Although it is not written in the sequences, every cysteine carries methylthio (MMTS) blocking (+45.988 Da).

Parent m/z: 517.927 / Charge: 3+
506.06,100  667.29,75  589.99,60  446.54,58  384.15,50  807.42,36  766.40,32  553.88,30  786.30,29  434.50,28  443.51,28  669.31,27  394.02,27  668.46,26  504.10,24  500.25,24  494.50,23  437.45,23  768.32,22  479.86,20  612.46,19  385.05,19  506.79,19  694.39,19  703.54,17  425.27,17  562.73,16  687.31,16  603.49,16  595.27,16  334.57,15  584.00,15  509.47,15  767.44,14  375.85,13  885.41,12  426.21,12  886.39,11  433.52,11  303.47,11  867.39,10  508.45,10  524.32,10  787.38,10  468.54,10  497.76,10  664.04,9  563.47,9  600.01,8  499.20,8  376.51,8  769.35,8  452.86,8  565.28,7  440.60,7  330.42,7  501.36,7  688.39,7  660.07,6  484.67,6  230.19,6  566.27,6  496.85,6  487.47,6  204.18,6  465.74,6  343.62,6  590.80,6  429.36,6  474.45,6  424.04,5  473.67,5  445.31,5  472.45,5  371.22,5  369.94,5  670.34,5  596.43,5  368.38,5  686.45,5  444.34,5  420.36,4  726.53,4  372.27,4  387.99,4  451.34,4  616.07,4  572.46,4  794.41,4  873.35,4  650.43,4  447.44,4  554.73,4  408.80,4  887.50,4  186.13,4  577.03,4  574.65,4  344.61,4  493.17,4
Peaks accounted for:
| m/z | ion |
|---|---|
| 504.10 | y4 |
| 667.29 | y5 |
| 766.40 | y6 |
| 433.52 | y7^2+ |
| 584.00 | y10^2+ |
| 616.07 | b6 |
| 687.31 | b7 |
| 786.30 | b8 |
| 885.41 | b9 |
| 443.51 | b9^2+ |
| 694.39 | b13-18^2+ |
| 668.46 | y5 iso1 |
| 688.39 | b7 iso1 |
| 767.44 | y6 iso1 |
| 787.38 | b8 iso1 |
Top candidate: EAGQTEAVVYQQTK [99%]
Modifications: none | Chemical formula: C66H106N18O25 | Matched intensity: 23% | Backbone bonds with an ion: 6 of 13 | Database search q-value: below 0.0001 | From protein: Triosephosphate isomerase (BEMITA_LOCUS9604, A0A7S5HG25) | Residues: 134-147 | Protein's organism: Bemisia tabaci

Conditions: The sample originates from Bemisia tabaci. The sample: material: whole adult insects; medium: cotton seedlings. Proteins were digested with trypsin. The measurements were made on LTQ Orbitrap Velos. Expect fragment mass errors of up to 0.5 m/z.